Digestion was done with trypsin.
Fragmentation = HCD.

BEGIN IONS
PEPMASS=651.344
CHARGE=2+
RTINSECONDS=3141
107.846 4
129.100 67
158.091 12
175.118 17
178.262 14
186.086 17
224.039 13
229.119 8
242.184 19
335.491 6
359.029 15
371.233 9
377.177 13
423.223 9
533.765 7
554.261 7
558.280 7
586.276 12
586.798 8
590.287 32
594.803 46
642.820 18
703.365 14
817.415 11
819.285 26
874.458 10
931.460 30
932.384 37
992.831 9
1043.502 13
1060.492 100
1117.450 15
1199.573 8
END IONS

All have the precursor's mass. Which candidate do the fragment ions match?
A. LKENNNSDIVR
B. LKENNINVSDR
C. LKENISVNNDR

Option B, LKENNINVSDR. How many b and y ions does each candidate match? 8 for A, 10 for B and 7 for C.

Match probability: 99%
Peaks accounted for:
- y9, 1060.492
- y10 2+, 594.803
- y5, 590.287
- y8, 931.460
- b2, 242.184
- prec-NH3 2+, 642.820
- y1, 175.118
- y6, 703.365
- y3, 377.177
- y1-NH3, 158.091
- y7, 817.415
- b3, 371.233